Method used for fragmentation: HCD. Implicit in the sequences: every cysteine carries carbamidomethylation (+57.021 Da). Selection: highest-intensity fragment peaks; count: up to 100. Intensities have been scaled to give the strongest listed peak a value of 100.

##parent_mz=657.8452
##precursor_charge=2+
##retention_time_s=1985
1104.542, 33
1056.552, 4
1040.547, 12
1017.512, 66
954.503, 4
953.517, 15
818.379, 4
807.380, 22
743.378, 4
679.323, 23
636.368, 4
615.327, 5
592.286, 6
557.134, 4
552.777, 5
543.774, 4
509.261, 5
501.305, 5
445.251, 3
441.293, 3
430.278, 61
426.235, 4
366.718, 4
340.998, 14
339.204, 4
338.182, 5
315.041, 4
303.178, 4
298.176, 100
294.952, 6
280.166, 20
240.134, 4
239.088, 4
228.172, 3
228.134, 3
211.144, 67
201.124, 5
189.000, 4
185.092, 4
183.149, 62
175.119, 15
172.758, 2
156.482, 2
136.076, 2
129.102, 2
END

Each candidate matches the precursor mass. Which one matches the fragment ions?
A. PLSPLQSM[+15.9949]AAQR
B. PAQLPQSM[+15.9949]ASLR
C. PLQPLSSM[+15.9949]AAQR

A, namely PLSPLQSM[+15.9949]AAQR. The counts of b and y ions that match are 13 for A, 1 for B and 10 for C.

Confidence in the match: 0.99
Fragment annotation: {"175.119": "y1", "183.149": "a2", "185.092": "int. SP", "201.124": "int. LS", "211.144": "b2", "280.166": "b3-18", "298.176": "b3", "303.178": "y2", "339.204": "int. PLQ", "426.235": "int. SPLQ", "445.251": "y4", "509.261": "y9(2+)", "543.774": "y10-18(2+)", "552.777": "y10(2+)", "592.286": "y5", "636.368": "b6", "679.323": "y6", "743.378": "y7-64", "807.380": "y7", "953.517": "y9-64", "1017.512": "y9", "1040.547": "y10-64", "1104.542": "y10"}